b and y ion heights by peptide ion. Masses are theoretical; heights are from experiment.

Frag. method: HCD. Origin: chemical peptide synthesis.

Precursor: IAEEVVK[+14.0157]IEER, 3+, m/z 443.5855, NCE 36
ion 175.119: 470 = y1
ion 185.128: 190 = b2
ion 304.162: 690 = y2
ion 344.703: 250 = y5^2
ion 394.237: 330 = y6^2
ion 433.204: 230 = y3
ion 443.771: 440 = y7^2
ion 508.293: 500 = y8^2
ion 546.288: 530 = y4
ion 572.814: 580 = y9^2
ion 608.333: 1000 = y10^2
ion 688.399: 800 = y5
ion 783.461: 50 = b7
ion 787.467: 690 = y6
ion 886.536: 270 = y7
ion 1015.578: 170 = y8
ion 1144.621: 10 = y9

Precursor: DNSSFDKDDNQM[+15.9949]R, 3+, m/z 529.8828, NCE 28
ion 175.119: 40 = y1
ion 230.077: 340 = b2
ion 282.632: 10 = y4^2
ion 317.109: 50 = b3
ion 322.154: 60 = y2
ion 450.213: 80 = y3
ion 461.706: 130 = y7^2
ion 519.219: 270 = y8^2
ion 564.256: 90 = y4
ion 592.754: 660 = y9^2
ion 636.270: 570 = y10^2
ion 679.283: 60 = y5
ion 679.786: 1000 = y11^2
ion 736.807: 20 = y12^2
ion 794.310: 110 = y6
ion 922.405: 20 = y7
ion 1037.432: 20 = y8

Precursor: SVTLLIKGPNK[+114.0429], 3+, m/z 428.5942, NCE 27
ion 187.108: 820 = b2
ion 236.629: 20 = y3^2
ion 261.156: 260 = y1
ion 265.140: 10 = y4^2
ion 288.155: 300 = b3
ion 329.188: 30 = y5^2
ion 375.199: 50 = y2
ion 385.730: 170 = y6^2
ion 401.239: 50 = b4
ion 442.272: 420 = y7^2
ion 472.251: 240 = y3
ion 498.814: 100 = y8^2
ion 514.324: 20 = b5
ion 529.273: 530 = y4
ion 549.338: 90 = y9^2
ion 657.368: 970 = y5
ion 770.452: 860 = y6
ion 883.536: 1000 = y7
ion 996.620: 20 = y8